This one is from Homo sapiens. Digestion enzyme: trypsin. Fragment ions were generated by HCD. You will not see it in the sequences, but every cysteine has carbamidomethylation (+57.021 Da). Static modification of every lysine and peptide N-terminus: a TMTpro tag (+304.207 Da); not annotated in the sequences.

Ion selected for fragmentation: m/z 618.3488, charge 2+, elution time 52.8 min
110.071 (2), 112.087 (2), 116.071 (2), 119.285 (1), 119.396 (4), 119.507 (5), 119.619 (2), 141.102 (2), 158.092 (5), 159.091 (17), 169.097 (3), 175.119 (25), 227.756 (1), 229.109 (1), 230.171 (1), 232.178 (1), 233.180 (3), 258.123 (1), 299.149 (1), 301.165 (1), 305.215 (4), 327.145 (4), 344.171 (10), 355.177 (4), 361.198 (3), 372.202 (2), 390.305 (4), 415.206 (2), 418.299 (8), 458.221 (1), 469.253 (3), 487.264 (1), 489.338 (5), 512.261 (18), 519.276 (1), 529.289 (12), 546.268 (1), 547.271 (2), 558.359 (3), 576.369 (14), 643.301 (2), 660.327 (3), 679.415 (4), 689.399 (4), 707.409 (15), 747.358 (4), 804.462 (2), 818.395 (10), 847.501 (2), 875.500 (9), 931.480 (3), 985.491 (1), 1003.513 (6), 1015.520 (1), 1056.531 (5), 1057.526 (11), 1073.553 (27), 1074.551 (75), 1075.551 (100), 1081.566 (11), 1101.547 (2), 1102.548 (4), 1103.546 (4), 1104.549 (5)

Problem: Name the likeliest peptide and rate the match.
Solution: LASMPAWR, probability 99%

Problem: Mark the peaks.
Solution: Imm-R-NH3 112.087; y1-NH3+ 158.092; Imm-W 159.091; y1+ 175.119; cleaved tag 305.215; y2-NH3+ 344.171; internal PAW 355.177; y2+ 361.198; a1+ 390.305; y3-NH3+ 415.206; b1+ 418.299; b2+ 489.338; y4-NH3+ 512.261; y4+ 529.289; b3-H2O+ 558.359; b3+ 576.369; y5-NH3+ 643.301; y5+ 660.327; a4+ 679.415; b4-H2O+ 689.399; b4+ 707.409; y6+ 747.358; b5+ 804.462; y7+ 818.395; a6+ 847.501; b6+ 875.500

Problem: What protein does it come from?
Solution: Espin (ESPN, B1AK53), residues 783 to 790.

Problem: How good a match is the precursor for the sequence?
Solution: Since the calculated m/z is 618.3481, the error works out to +1.1 ppm.

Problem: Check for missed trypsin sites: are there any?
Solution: Missed sites: 0.